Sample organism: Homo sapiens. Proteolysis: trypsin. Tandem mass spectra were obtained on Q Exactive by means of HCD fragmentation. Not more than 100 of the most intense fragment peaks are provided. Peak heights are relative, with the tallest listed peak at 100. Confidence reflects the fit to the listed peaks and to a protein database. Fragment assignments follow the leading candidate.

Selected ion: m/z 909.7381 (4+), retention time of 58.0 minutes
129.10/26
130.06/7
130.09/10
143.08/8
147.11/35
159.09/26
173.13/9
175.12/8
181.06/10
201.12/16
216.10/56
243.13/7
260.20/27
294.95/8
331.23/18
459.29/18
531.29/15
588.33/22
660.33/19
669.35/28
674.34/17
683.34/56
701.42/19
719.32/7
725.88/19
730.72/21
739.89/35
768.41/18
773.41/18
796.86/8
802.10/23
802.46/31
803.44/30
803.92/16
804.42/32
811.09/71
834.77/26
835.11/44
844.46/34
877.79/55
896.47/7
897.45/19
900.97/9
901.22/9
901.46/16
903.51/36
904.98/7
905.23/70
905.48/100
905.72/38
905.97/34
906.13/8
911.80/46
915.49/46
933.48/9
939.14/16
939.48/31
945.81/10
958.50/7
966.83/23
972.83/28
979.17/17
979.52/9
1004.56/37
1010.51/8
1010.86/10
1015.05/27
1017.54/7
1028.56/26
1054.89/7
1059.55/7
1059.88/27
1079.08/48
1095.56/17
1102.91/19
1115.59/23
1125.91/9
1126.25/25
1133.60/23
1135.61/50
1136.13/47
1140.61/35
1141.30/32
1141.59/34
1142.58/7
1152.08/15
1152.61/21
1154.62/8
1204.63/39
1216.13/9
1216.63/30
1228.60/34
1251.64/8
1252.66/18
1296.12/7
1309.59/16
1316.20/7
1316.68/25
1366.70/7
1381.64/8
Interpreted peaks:
905.48	precursor-NH3++++ iso1
811.09	b21+++
905.23	precursor-NH3++++
683.34	b12++
216.10	b2
877.79	b23+++
1135.61	y20++
1079.08	y19++
915.49	y16++
835.11	b22+++ iso1
1204.63	y11
1004.56	y9
903.51	y8
1140.61	y30+++
147.11	y1
739.89	b13++
1141.59	b10
1228.60	b11
804.42	b14++ iso1
802.46	y7
1216.63	b21++ iso1
260.20	y2
1015.05	y18++
1059.88	y28+++
129.10	y1-H2O
834.77	b22+++
1126.25	b30+++ iso1
1115.59	y10-H2O
1133.60	y10
588.33	y5
730.72	b19+++
1102.91	y29+++
701.42	y6
459.29	y4
768.41	b20+++
331.23	y3
674.34	b12-H2O++
1095.56	b19++
803.92	b14++
201.12	LS internal
130.09	y1-NH3
1216.13	b21++
173.13	LS-CO internal
1125.91	b30+++
979.52	y17++
1010.51	b9-H2O
1251.64	b22++
1316.20	b23++
904.98	precursor-H2O++++
243.13	LE internal
1059.55	b28+++
1366.70	b24++
Candidates, best first:
#1 SQLEEGREVLSHLQAQRVELQAQ[+0.9840]TTTLEQAIK selected as M+1 - probable
Mods: deamidation on Q23
Molecular formula: C154H260N46O55
Theoretical neutral mass: 3633.8962 Da
Share of listed intensity explained: 63%
Bond coverage: 23 of 31
Protein: Filensin (BFSP1, Q12934)
Protein positions: 223-254
Residues whose order the peaks leave open: S1-Q2, E5-L10, R17-E19